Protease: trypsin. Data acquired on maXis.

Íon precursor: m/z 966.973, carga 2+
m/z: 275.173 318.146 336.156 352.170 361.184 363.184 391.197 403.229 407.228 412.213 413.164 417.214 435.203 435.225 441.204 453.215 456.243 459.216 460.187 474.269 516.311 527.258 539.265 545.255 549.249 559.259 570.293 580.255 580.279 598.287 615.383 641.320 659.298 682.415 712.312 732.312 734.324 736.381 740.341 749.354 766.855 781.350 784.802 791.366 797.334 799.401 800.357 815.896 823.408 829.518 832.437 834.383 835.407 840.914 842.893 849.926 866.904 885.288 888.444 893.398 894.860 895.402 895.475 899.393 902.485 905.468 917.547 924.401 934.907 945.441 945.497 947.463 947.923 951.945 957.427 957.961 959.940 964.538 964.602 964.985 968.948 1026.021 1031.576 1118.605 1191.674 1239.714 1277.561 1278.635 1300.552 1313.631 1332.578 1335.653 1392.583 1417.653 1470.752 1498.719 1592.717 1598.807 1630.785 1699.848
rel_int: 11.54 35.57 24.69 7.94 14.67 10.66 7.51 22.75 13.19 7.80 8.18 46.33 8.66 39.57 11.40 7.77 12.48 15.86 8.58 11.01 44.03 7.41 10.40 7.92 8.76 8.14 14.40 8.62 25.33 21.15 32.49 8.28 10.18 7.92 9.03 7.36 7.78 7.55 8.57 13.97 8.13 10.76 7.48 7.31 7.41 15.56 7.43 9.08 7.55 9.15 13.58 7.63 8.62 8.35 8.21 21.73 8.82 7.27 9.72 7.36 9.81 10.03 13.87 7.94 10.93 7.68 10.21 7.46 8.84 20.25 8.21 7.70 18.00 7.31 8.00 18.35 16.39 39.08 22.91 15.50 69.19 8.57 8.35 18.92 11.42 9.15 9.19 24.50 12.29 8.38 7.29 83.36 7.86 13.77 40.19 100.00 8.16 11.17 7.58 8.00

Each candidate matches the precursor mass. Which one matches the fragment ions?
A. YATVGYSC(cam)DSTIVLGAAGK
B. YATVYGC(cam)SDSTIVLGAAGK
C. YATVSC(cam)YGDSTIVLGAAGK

B
Looking at matched b and y ions, we get 13 for A, 16 for B and 12 for C.

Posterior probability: 99%
Peak identities: 1498.719 = y15, 1335.653 = y14, 417.214 = b4-H2O, 516.311 = y6, 435.225 = b4, 318.146 = b3-H2O, 615.383 = y7, 580.279 = b5-H2O, 336.156 = b3, 1278.635 = y13, 403.229 = y5, 849.926 = y17^2, 598.287 = b5, 1118.605 = y12, 957.961 = p-H2O^2, 799.401 = y16^2, 570.293 = a5, 1417.653 = b13, 407.228 = a4, 1300.552 = b12-H2O, 275.173 = y3, 829.518 = y9, 840.914 = y17-H2O^2, 1031.576 = y11, 797.334 = b7-H2O